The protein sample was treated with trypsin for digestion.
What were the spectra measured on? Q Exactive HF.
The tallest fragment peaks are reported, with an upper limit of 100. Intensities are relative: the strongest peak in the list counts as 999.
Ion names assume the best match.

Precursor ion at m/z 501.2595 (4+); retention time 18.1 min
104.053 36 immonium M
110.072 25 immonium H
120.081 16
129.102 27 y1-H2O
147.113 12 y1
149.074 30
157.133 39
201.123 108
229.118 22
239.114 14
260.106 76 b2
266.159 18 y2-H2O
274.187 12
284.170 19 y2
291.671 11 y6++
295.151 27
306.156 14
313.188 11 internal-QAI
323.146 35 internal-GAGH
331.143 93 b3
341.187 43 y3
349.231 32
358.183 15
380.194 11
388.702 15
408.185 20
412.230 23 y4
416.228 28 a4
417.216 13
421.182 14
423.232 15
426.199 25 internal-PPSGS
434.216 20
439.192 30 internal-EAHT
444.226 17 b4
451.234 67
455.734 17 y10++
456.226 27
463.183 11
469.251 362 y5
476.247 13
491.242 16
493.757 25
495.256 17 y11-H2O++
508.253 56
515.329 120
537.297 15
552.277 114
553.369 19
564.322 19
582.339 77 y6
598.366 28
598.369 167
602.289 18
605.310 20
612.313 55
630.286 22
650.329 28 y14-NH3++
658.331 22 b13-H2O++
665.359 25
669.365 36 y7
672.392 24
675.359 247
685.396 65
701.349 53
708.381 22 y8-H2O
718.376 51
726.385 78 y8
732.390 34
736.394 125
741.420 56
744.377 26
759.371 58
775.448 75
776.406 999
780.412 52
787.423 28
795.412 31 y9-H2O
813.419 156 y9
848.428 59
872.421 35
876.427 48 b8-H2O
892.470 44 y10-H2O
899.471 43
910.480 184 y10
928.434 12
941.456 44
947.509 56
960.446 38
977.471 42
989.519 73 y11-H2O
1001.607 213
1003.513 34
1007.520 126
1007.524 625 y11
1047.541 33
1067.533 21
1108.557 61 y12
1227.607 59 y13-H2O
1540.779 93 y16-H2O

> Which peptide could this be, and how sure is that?
1) MQAILEAHTPPSGSLGAGHK: firm, 99%

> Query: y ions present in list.
y1, y2, y3, y4, y5, y6, y7, y8, y9, y10, y11 and y12.

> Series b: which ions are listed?
b2, b3 and b4.

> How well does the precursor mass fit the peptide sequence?
With a calculated m/z of 501.2598, the error comes to -0.6 ppm.